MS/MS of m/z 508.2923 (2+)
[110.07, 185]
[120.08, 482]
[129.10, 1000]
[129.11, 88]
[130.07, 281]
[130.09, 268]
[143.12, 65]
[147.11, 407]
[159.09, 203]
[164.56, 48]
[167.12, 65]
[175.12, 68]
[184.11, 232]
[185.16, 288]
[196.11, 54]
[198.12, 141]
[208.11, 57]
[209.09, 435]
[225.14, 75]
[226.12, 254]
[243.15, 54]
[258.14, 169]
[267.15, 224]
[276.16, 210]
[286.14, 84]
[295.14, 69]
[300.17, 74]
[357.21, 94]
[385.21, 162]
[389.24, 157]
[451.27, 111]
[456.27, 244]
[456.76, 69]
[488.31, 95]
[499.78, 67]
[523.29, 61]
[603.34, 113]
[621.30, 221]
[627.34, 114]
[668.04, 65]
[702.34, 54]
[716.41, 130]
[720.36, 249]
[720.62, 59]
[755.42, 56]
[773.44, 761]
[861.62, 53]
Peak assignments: y1-H2O+ (129.10), y1-NH3+ (130.09), y1+ (147.11), b4-H2O++ (198.12), b2-H2O+ (225.14), b2-NH3+ (226.12), b2+ (243.15), y2-H2O+ (258.14), y2+ (276.16), int(GLD) (286.14), b3+ (300.17), int(GLDV) (385.21), y3+ (389.24), y8++ (451.27), y4+ (488.31), parent-NH3++ (499.78), y5+ (603.34), y6+ (716.41), y7-H2O+ (755.42), y7+ (773.44)
Leading candidate: NKGLDVLEK
Confidence: 99%
Lower-ranked matches: none in contention
PTMs: none | Bonds covered: 8 of 8

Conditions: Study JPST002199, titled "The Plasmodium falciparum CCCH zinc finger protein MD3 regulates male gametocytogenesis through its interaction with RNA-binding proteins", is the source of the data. The study asks how the CCCH zinc finger protein MD3 controls male gametocyte development in Plasmodium falciparum. Proximity labelling (BioID) of MD3 in gametocytes, followed by mass spectrometry of the biotinylated proteins, was used to map its interaction network. Sample conditions: organism: Plasmodium falciparum. enzyme=trypsin. Fragmentation method: HCD.